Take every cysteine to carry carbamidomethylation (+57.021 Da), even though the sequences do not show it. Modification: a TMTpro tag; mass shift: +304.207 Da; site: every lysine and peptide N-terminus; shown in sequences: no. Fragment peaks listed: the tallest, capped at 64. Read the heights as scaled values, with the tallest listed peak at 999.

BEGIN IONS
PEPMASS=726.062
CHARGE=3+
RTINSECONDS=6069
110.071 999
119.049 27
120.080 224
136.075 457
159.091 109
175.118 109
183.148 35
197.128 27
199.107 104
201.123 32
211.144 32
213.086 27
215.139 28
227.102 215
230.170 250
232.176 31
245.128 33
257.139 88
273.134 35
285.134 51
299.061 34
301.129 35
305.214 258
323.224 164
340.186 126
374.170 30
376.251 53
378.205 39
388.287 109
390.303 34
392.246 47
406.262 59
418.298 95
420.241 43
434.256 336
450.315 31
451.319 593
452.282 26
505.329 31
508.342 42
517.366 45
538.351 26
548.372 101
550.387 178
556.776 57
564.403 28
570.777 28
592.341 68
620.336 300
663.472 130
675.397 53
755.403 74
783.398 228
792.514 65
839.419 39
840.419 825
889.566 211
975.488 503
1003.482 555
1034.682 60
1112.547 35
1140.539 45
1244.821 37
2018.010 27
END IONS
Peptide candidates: {"EWYGYHFPELVK": "very high"}
Share of listed intensity explained: 79%; Source protein: Nucleolar protein 56 (Nop56, Q9D6Z1); Taxon: Mus musculus; Measured neutral mass: 2175.164 Da
Labelled peaks:
451.32 y1
550.39 y2
663.47 y3
792.51 y4
889.57 y5
434.26 b1
620.34 b2
783.40 b3
840.42 b4
1003.48 b5
1140.54 b6
570.78 b6^2
406.26 a1
592.34 a2
755.40 a3
975.49 a5
1112.55 a6
199.11 internal-PE-CO
227.10 internal-PE
245.13 internal-FP
257.14 internal-HF-CO
273.13 internal-YH-CO
285.13 internal-HF
301.13 internal-YH
340.19 internal-PEL
374.17 internal-FPE
110.07 Imm-H
120.08 Imm-F
136.08 Imm-Y
159.09 Imm-W
305.21 cleaved tag

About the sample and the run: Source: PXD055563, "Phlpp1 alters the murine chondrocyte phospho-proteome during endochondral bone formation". This one is from Mus musculus. Sample details: material: chondrocytes; extract: total protein (unenriched); fraction: 12. The proteins were cleaved with trypsin. Note that the instrument was Orbitrap Fusion Lumos.